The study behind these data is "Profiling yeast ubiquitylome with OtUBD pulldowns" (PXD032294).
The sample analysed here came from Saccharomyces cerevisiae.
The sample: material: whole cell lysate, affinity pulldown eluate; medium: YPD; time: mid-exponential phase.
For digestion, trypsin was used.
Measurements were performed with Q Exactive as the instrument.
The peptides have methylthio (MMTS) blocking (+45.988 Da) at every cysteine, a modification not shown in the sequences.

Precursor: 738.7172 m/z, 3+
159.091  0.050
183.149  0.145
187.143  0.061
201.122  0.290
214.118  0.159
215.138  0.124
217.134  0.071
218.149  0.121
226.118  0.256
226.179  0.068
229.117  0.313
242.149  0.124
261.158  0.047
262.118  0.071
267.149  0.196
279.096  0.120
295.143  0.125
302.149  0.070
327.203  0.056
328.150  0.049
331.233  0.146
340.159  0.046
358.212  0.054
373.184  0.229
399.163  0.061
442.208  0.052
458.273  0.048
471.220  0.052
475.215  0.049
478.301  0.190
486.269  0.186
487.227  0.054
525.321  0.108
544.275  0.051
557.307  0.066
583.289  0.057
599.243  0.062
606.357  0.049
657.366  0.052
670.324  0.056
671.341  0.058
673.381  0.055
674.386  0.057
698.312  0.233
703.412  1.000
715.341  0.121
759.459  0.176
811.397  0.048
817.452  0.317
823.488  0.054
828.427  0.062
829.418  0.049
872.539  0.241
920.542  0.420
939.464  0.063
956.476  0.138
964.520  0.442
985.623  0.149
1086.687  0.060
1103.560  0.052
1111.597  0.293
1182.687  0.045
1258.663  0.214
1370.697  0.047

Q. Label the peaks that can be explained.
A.
y2 +AK	218.15
y3 +L	331.23
y4 +F	478.30
y5 +Q	606.36
y6 +P	703.41
y7 +N	817.45
y8 +F	964.52
y9 +F	1111.60
y10 +F	1258.66
b2 +VE	229.12
b5 +ANG	471.22
b7 +PF	715.34
b8 +I	828.43
b9 +Q	956.48
b10 +F	1103.56
b7-NH3	698.31
b8-NH3	811.40
b9-NH3	939.46
a2	201.12
internal PQ	226.12
internal IQ	242.15
internal FI	261.16
internal FN	262.12
internal FF-CO	267.15
internal FF	295.14
internal GPF	302.15
internal NPQ	340.16
internal PFI	358.21
internal PQF	373.18
internal FFF	442.21
internal PFIQ	486.27
internal FNPQ	487.23
internal PQFLA	557.31

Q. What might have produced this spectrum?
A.
1. VEANGPFIQFFFNPQFLAK (confidence 99%)

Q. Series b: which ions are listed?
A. b2, b5, b7, b8, b9 and b10.

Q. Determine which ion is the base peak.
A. Peak m/z 703.412 -> y6: the last 6 residues (PQFLAK), charge 1+.